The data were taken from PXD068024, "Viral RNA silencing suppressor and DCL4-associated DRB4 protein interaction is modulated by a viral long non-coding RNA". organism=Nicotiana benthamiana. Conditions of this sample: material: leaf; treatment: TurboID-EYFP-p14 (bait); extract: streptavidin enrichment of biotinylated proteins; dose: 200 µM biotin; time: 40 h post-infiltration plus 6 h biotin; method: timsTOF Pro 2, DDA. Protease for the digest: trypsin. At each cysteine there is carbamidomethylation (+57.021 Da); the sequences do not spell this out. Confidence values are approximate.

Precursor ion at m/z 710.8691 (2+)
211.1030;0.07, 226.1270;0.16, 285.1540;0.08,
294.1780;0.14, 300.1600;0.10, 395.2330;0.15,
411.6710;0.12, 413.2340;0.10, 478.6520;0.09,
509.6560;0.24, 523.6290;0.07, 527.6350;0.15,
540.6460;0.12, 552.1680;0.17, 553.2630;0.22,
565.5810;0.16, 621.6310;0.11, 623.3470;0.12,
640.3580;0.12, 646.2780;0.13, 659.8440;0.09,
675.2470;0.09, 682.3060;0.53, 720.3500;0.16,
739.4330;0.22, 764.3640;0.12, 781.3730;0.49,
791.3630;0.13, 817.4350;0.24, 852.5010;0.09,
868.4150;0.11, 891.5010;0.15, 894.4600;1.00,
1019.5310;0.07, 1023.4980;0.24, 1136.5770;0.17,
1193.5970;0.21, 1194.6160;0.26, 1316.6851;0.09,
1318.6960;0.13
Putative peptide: NLGLELVEN(+0.98)GYAK
ID confidence: probable, 90%
Alternative assignments: none
Modified residues: deamidation on N9 | Chemical formula: C63H101N15O22 | Calculated monoisotopic mass: 1419.7246 Da | Share of listed intensity explained: 47% | Bonds covered: 7 of 12 | Neutral mass: 1419.724 Da | Residues the ladder does not order: N1-L2, N9-K13
What each peak is: 553.2630 = y5; 682.3060 = y6 +E; 781.3730 = y7 +V; 894.4600 = y8 +L; 1023.4980 = y9 +E; 1136.5770 = y10 +L; 1193.5970 = y11 +G; 285.1540 = b3 +NLG; 640.3580 = b6 +LEL; 739.4330 = b7 +V; 623.3470 = b6-NH3